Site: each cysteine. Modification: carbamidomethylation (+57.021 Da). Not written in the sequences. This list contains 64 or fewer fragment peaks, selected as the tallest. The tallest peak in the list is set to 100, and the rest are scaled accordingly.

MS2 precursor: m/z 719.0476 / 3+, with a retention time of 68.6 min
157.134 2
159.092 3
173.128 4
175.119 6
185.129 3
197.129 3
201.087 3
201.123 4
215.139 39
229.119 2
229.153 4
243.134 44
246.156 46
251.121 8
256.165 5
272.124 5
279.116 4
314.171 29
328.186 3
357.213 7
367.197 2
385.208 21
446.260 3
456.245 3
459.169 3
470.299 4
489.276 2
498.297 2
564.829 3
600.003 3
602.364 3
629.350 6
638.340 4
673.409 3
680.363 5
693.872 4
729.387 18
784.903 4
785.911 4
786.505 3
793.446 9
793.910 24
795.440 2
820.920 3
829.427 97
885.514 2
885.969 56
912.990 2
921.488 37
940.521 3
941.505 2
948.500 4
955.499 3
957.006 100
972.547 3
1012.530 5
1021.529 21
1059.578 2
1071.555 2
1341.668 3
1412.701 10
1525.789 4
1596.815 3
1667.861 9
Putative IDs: {"LEAAIAEAEERGELALKDAR": "confident"}
Calculated mass: 2154.1281 Da | Precursor mass error: -3.3 ppm | Intensity explained: 85% | Bonds covered: 15 of 19 | From protein: Keratin, type II cytoskeletal 7 (KRT7, P08729) | Organism: Homo sapiens | Observed mass: 2154.121 Da
Peak annotations: 175.119 y1, 246.156 y2, 489.276 y4, 602.364 y5, 972.547 y9, 564.829 y10++, 629.350 y11++, 693.872 y12++, 729.387 y13++, 793.910 y14++, 829.427 y15++, 885.969 y16++, 921.488 y17++, 957.006 y18++, 638.340 y18+++, 1021.529 y19++, 243.134 b2, 314.171 b3, 385.208 b4, 498.297 b5, 955.499 b18++, 784.903 y14-H2O++, 820.920 y15-NH3++, 948.500 y18-NH3++, 1012.530 y19-H2O++, 367.197 b4-H2O, 680.363 b7-H2O, 215.139 a2, 357.213 a4, 470.299 a5, 157.134 internal AI-CO, 185.129 internal AI, 201.087 internal EA, 256.165 internal AAI, 272.124 internal EAA, 459.169 internal EAEE

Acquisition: Organism: Homo sapiens. Conditions of this sample: material: lung tissue; clinical group: lung adenocarcinoma tumor; method: nanoLC-MS/MS, Q Exactive Plus, data-dependent, label-free. Cleaved with trypsin. MS2 fragmentation method: HCD.